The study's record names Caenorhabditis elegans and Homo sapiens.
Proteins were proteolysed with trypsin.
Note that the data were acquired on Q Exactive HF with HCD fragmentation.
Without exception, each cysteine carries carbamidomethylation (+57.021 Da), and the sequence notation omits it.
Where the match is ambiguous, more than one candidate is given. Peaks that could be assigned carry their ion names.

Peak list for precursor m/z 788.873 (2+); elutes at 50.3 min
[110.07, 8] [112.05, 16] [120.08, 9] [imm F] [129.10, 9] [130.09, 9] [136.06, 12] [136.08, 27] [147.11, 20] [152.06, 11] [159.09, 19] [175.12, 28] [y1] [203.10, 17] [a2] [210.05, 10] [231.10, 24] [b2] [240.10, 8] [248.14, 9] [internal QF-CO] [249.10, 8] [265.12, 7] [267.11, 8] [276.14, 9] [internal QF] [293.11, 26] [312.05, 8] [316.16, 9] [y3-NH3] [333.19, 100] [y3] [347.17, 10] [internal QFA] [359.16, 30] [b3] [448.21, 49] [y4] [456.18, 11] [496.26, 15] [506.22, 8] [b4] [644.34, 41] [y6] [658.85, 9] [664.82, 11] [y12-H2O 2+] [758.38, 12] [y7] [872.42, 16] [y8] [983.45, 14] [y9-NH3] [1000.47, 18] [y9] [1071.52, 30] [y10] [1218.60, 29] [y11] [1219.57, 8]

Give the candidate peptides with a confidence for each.
* TEQFAQNNPVN(deam)GTR [0.99]

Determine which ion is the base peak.
m/z 333.19 is identified as y3, representing the last 3 residues (GTR), charge 1+.